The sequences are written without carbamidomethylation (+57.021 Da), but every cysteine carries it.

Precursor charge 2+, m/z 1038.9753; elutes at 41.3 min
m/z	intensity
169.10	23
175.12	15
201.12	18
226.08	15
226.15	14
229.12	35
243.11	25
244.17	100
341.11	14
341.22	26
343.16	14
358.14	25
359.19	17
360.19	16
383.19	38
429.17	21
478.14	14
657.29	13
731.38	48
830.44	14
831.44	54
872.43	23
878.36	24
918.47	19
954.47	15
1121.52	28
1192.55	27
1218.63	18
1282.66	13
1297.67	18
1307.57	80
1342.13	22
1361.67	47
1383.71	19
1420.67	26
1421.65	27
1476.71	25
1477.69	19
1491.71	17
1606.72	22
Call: VENQDAIDACMVGMLADPK, probability 99%
PTMs: only the fixed ones | Bond coverage: 12 of 18 | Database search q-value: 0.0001 | Order not shown by the fragments: V1-E2, C10-M11, G13-A16, P18-K19
Fragment annotation: a2 (201.12) | y2-H2O (226.15) | b2 (229.12) | int. NQ (243.11) | y2 (244.17) | b3 (343.16) | int. NQD (358.14) | y3 (359.19) | int. NQDA (429.17) | int. DACM (478.14) | b6 (657.29) | y7 (731.38) | y8 (830.44) | y10 (1121.52) | y11 (1192.55) | y12 (1307.57) | y13 (1420.67) | y14 (1491.71) | y15 (1606.72)

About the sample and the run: Taxon: Nicotiana benthamiana. Recorded for this sample: material: leaf; treatment: biotin labelling; time: 2 h; extract: streptavidin enrichment of biotinylated proteins. The digestion used trypsin. Spectra from Q Exactive, fragmentation method HCD.